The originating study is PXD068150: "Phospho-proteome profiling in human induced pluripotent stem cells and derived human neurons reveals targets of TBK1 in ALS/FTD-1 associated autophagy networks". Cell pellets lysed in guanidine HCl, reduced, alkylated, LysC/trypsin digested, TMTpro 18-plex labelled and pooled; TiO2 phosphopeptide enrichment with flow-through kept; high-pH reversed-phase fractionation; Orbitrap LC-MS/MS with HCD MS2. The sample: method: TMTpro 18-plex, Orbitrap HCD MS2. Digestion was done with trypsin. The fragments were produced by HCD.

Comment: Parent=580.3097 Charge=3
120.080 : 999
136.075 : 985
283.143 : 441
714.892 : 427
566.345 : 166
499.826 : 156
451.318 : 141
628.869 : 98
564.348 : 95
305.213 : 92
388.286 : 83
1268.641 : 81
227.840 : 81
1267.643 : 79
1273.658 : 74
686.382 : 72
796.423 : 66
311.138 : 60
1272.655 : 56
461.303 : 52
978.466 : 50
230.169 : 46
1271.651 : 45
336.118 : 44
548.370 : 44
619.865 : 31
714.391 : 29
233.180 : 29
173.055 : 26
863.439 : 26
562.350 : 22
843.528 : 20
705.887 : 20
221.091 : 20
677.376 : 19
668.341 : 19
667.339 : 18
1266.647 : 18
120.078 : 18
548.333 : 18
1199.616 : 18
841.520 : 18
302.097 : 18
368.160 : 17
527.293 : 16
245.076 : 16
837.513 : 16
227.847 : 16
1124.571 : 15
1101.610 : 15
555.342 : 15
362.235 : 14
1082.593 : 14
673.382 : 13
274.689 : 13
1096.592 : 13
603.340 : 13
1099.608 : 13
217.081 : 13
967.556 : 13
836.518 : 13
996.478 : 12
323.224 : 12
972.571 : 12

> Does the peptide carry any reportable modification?
Yes. Modification list: a TMTpro tag on K7 and a TMTpro tag on K9.

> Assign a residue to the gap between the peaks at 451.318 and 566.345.
Spacing 115.027 -> aspartate (D), residue mass 115.027.

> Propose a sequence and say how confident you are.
{"FYGDEEK[TMTpro]DK[TMTpro]": "99%"}

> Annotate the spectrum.
451.318 is y1; 566.345 is y2; 499.826 is y3++; 564.348 is y4++; 628.869 is y5++; 686.382 is y6++; 714.892 is y7++; 796.423 is y8++; 311.138 is b2; 368.160 is b3; 548.333 is y2-H2O; 555.342 is y4-H2O++; 619.865 is y5-H2O++; 677.376 is y6-H2O++; 705.887 is y7-H2O++; 283.143 is a2; 173.055 is internal-GD; 217.081 is internal-DE-CO; 221.091 is internal-YG; 245.076 is internal-DE; 302.097 is internal-GDE; 336.118 is internal-YGD; 562.350 is internal-EK[TMTpro]; 120.080 is imm(F); 136.075 is imm(Y); 305.213 is intact tag

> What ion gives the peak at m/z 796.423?
m/z 796.423 is assigned as y8++, that is, the last 8 residues (YGDEEKDK), charge 2+.

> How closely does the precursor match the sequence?
Since the calculated m/z is 580.3096, the error works out to +0.1 ppm.

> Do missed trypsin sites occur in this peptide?
1, after K7.

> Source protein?
Calreticulin (CALR, P27797), residues 56 to 64.